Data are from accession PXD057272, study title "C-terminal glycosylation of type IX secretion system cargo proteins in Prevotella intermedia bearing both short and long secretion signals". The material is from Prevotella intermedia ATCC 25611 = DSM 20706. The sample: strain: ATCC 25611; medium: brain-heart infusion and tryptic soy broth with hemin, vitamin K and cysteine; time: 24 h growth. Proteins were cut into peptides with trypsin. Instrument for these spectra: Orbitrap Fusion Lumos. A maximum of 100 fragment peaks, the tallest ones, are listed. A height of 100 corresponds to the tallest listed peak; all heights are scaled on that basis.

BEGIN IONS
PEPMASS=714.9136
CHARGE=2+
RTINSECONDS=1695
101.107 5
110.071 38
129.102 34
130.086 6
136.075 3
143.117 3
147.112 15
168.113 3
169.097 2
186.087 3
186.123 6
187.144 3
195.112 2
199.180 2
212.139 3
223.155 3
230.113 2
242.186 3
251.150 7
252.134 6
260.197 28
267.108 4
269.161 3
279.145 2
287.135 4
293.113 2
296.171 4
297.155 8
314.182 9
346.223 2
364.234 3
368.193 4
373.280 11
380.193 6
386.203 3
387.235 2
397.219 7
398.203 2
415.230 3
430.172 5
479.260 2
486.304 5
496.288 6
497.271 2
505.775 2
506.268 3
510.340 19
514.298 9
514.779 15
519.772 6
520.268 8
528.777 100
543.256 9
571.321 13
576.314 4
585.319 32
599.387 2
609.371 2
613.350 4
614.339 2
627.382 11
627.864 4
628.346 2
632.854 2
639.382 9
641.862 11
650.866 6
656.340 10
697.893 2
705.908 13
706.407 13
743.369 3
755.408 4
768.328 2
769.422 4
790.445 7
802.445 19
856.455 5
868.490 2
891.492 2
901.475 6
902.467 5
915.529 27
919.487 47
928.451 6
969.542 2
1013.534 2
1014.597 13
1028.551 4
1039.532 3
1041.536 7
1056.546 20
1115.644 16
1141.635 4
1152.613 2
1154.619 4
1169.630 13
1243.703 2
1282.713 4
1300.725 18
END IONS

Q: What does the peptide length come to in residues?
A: The peptide has 12 residues.

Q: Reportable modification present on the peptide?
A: No.

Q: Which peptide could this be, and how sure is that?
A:
1. KGQTVIYEHLLK, 99%

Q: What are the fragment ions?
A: 101.107 (a1), 110.071 (H immonium), 129.102 (y1-H2O), 130.086 (y1-NH3), 136.075 (Y immonium), 147.112 (y1), 168.113 (b2-H2O), 169.097 (b2-NH3), 186.087 (GQ internal), 186.123 (b2), 223.155 (HL-CO internal), 230.113 (QT internal), 242.186 (y2-H2O), 251.150 (HL internal), 260.197 (y2), 267.108 (EH internal), 287.135 (GQT internal), 293.113 (YE internal), 296.171 (b3-H2O), 297.155 (b3-NH3), 314.182 (b3), 364.234 (HLL internal), 373.280 (y3), 380.193 (EHL internal), 386.203 (GQTV internal), 387.235 (a4), 397.219 (b4-H2O), 398.203 (b4-NH3), 415.230 (b4), 430.172 (YEH internal), 486.304 (a5), 496.288 (b5-H2O), 497.271 (b5-NH3), 510.340 (y4), 514.298 (b5), 519.772 (b9-H2O++), 520.268 (b9-NH3++), 528.777 (b9++), 543.256 (IYEH internal), 576.314 (b10-H2O++), 585.319 (b10++), 599.387 (a6), 609.371 (b6-H2O), 613.350 (y10-H2O++), 627.382 (b6), 632.854 (b11-H2O++), 639.382 (y5), 641.862 (b11++), 650.866 (y11++), 705.908 (parent-H2O++), 706.407 (parent-NH3++), 790.445 (b7), 802.445 (y6), 891.492 (a8), 901.475 (b8-H2O), 902.467 (b8-NH3), 915.529 (y7), 919.487 (b8), 1014.597 (y8), 1028.551 (a9), 1056.546 (b9), 1115.644 (y9), 1141.635 (a10), 1152.613 (b10-NH3), 1169.630 (b10), 1243.703 (y10), 1282.713 (b11), 1300.725 (y11)

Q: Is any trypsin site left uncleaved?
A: 1, after K1.

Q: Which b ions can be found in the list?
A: b2, b3, b4, b5, b6, b7, b8, b9, b10 and b11.

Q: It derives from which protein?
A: Uncharacterized protein (CTM46_05055, A0A2D3LJW3), residues 31 to 42; number of other genes with the same peptide: 13.

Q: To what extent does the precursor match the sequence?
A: Error -0.7 ppm vs. calculated m/z 714.9141.